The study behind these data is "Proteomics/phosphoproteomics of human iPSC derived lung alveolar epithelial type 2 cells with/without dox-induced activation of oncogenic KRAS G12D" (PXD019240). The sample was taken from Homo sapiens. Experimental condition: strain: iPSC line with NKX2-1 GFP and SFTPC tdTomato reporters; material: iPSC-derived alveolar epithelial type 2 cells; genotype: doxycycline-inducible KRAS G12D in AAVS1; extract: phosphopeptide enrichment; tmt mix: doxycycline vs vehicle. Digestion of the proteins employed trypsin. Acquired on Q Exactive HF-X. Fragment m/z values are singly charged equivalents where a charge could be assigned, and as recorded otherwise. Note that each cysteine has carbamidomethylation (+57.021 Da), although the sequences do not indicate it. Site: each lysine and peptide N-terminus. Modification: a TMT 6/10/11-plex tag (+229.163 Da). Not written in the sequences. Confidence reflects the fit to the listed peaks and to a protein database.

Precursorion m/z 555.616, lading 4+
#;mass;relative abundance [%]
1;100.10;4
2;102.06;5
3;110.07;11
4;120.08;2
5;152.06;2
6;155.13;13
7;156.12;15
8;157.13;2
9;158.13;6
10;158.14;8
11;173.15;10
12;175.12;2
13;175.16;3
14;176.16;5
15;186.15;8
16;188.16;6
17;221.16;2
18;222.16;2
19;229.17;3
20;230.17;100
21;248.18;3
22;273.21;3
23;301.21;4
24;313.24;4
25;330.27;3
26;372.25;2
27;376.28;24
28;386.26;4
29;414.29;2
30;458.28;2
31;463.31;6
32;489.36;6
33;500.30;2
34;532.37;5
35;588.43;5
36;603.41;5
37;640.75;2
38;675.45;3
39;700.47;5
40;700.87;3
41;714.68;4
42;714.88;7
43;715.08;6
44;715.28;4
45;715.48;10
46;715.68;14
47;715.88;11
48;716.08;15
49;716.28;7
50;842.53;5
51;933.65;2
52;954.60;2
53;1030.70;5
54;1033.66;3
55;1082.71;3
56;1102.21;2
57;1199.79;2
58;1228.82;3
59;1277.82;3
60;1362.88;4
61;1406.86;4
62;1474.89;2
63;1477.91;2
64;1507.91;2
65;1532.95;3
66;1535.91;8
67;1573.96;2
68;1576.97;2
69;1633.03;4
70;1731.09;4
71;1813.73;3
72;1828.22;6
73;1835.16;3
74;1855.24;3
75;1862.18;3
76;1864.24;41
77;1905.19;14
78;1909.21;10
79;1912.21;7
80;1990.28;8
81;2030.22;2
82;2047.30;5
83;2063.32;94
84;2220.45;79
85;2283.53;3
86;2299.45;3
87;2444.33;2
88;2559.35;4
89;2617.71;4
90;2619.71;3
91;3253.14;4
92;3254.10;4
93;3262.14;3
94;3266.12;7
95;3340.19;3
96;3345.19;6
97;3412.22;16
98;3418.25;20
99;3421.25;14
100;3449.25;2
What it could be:
#1 AAQKGFNKVVLK: 0.90
Modified residues: only the fixed ones; Backbone bonds with an ion: 8 of 11; Protein: DNA-dependent protein kinase catalytic subunit (PRKDC, P78527); Residues: 821-832; Residues the ladder does not order: G5-K8
Marked peaks:
mz,ion
120.08,imm. F
230.17,whole tag
273.21,a1
301.21,b1
372.25,b2
376.28,y1
489.36,y2
500.30,b3
588.43,y3
1362.88,y8
1532.95,b8
1731.09,b10